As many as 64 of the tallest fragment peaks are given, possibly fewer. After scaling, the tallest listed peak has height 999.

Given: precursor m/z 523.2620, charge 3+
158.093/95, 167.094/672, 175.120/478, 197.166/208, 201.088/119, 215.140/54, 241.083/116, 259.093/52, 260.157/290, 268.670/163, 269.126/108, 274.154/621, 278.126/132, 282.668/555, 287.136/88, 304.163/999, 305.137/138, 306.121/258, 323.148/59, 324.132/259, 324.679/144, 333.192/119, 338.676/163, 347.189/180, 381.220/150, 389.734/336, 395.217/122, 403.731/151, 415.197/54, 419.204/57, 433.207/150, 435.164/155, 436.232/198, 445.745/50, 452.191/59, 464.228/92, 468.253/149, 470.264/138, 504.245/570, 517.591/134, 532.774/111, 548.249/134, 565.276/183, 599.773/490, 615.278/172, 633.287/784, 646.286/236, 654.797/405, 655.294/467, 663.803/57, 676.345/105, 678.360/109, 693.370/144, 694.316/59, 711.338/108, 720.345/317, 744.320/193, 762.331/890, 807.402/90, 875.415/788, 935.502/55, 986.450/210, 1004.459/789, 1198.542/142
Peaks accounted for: 175.120: y1 | 304.163: y2 | 433.207: y3 | 504.245: y4 | 633.287: y5 | 762.331: y6 | 875.415: y7 | 1004.459: y8 | 1198.542: y9 | 599.773: y9^2 | 663.803: y10^2 | 720.345: y11^2 | 282.668: b4^2 | 693.370: b5 | 347.189: b5^2 | 403.731: b6^2 | 935.502: b7 | 468.253: b7^2 | 532.774: b8^2 | 158.093: y1-17 | 287.136: y2-17 | 415.197: y3-18 | 615.278: y5-18 | 744.320: y6-18 | 986.450: y8-18 | 654.797: y10-18^2 | 655.294: y10-17^2 | 711.338: y11-18^2 | 274.154: b4-17^2 | 676.345: b5-17 | 338.676: b5-17^2 | 395.217: b6-17^2 | 517.591: prec-17^3 | 201.088: int EA | 241.083: int EE-18 | 259.093: int EE | 306.121: int H[Carbamidomethyl]E-18 | 323.148: int QH[Carbamidomethyl] | 324.132: int H[Carbamidomethyl]E | 436.232: int IQH[Carbamidomethyl] | 452.191: int QH[Carbamidomethyl]E | 565.276: int IQH[Carbamidomethyl]E
Sequence: KIQH[Carbamidomethyl]ELEEAEER - toss-up; KLQH[Carbamidomethyl]ELEEAEER - toss-up
Leucine and isoleucine cannot be told apart here.

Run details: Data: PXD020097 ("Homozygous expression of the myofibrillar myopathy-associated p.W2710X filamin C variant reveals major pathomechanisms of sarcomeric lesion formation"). The origin of the sample is Mus musculus. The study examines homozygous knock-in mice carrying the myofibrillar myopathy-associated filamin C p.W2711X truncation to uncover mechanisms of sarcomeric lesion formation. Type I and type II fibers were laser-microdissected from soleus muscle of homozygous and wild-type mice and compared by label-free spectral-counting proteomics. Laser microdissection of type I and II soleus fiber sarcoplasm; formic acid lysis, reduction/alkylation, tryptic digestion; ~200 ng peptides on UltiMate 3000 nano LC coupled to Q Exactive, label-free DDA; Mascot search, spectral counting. Sample conditions: material: soleus muscle fiber sarcoplasm, laser-microdissected; extract: tryptic digest. Protease: trypsin. The mass spectrometer used for acquisition was Q Exactive.